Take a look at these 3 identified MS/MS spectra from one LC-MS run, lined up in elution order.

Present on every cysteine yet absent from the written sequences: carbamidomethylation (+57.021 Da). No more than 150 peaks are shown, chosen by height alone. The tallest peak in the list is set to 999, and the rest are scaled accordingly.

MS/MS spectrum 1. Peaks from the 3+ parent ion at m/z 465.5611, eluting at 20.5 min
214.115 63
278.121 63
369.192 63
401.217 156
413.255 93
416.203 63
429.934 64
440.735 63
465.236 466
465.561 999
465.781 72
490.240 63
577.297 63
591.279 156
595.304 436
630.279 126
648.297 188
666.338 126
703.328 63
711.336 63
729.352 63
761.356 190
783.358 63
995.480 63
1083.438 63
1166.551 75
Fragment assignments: 214.12: b2, 465.56: precursor 3+, 577.30: y5-H2O, 591.28: y11 2+, 595.30: y5, 630.28: b6, 648.30: y12 2+, 666.34: y6, 711.34: b7-H2O, 729.35: b7, 783.36: b8-NH3
Rank 1: VNSDVDVAPEGHR (prob. 90%)

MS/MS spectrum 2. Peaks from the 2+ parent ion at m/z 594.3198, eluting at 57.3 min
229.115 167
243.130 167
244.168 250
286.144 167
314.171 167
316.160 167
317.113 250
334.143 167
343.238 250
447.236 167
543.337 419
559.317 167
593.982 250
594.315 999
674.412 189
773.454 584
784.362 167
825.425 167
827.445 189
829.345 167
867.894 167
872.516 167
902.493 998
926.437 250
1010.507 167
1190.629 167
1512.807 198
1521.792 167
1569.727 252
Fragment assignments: 244.17: y2, 286.14: b3, 343.24: y3
Rank 1: DGLEVMLSVPK (prob. 90%)

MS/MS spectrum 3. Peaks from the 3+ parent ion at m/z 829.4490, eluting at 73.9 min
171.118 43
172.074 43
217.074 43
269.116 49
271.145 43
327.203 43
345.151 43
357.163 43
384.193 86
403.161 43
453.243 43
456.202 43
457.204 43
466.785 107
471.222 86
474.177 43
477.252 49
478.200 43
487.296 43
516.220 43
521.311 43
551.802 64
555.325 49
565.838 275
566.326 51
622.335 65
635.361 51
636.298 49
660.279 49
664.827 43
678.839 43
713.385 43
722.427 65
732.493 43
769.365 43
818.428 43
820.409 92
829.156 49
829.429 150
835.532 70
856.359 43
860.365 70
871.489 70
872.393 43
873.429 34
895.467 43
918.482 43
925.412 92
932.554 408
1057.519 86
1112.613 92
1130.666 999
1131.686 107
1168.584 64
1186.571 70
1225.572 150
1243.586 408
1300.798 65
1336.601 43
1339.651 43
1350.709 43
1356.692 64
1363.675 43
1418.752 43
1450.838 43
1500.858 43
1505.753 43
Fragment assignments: 172.07: b2, 271.15: b3, 327.20: internal NVL, 453.24: b5-H2O, 466.79: y7 2+, 487.30: internal PIIY, 565.84: y9 2+, 566.33: b6-H2O, 713.39: b7, 722.43: y5, 873.43: b8, 932.55: y7, 1057.52: b10, 1130.67: y9, 1168.58: b11-H2O, 1186.57: b11, 1225.57: b12-H2O, 1243.59: b12, 1300.80: y11, 1339.65: b13-NH3, 1356.69: b13, 1500.86: y13
Rank 1: GNVLSLECIAEGLPTPIIYWIK (prob. 99%)

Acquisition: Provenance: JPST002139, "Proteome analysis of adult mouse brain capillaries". The analysed material came from Mus musculus. The study sets up a method to isolate brain capillaries from a single mouse brain for proteomic analysis of the blood-brain barrier. This deposit holds the adult mouse data: brain capillary fractions and whole brain lysates, later compared with neonatal capillary fractions. Sample conditions: time: adult. The sample was digested using trypsin. Instrument | TripleTOF 5600.